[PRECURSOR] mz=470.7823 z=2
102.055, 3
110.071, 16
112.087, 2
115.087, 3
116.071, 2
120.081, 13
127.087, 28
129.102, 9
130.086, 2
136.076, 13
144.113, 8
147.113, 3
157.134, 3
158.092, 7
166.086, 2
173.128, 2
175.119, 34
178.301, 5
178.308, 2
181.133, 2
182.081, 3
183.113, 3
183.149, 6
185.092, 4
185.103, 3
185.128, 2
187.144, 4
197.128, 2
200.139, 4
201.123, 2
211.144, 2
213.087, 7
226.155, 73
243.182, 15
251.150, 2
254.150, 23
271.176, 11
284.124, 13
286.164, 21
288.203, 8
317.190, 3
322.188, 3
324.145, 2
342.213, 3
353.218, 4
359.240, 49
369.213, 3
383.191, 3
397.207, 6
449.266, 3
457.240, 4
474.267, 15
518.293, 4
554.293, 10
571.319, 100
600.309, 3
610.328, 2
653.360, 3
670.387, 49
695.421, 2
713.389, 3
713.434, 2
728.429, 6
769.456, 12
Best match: K[Carbamyl]VVPDALR
ID confidence: 80%
Could also be: [Carbamyl]-KVVPDALR, probability 10%
Positional isomers that this scan does not fully resolve.
Observed mass: 939.550 Da
Assignments (best match): 112.087 immonium R-17; 144.113 a1; 157.134 internal AL-28; 158.092 y1-17; 175.119 y1; 185.092 internal PD-28; 185.128 internal AL; 197.128 internal VP; 213.087 internal PD; 243.182 a2; 254.150 b2-17; 271.176 b2; 284.124 internal PDA; 286.164 y5(2+); 288.203 y2; 342.213 y3-17; 353.218 b3-17; 359.240 y3; 383.191 internal VPDA; 397.207 internal PDAL; 457.240 y4-17; 474.267 y4; 554.293 y5-17; 571.319 y5; 653.360 b6; 670.387 y6; 769.456 y7

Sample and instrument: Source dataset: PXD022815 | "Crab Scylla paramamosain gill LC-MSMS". The sample derives from Scylla paramamosain. The proteins were cleaved with trypsin. The instrument was Orbitrap Fusion Lumos, and the fragmentation method was HCD.